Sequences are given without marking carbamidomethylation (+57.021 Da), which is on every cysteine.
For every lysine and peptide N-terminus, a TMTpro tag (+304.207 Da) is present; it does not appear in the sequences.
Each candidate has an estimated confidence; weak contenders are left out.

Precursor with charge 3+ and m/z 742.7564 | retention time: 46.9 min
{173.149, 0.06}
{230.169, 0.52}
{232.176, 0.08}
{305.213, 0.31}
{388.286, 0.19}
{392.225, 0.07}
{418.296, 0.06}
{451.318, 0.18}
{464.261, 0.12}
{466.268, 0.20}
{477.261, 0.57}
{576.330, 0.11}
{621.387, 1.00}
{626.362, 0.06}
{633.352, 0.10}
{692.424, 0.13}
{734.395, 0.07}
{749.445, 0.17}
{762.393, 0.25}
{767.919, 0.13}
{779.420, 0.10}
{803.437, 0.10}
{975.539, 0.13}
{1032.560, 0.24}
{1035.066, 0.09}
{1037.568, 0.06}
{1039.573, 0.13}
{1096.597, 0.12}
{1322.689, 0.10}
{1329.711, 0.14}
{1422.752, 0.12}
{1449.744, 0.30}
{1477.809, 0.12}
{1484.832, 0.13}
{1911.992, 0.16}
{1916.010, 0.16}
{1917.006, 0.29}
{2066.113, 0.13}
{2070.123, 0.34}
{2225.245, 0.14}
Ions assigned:
mz,ion
451.318,y1
621.387,y3
692.424,y4
749.445,y5
975.539,y7
1032.560,y8
477.261,b2
576.330,b3
633.352,b4
762.393,b5
626.362,b7^2
1477.809,b9
767.919,b10^2
803.437,b11^2
734.395,a5
305.213,tag ion
Proposed peptide: GDVGEKGPEGAP[+15.9949]GK
Chance of being right: 0.75
Close rivals: anything else - 0.25
Precursor neutral mass: 2225.247 Da

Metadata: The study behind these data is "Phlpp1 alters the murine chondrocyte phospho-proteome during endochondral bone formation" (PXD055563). The sample comes from Mus musculus. Recorded for this sample: material: chondrocytes; extract: total protein (unenriched); fraction: 12. Digestion of the proteins employed trypsin. Recorded on Orbitrap Fusion Lumos.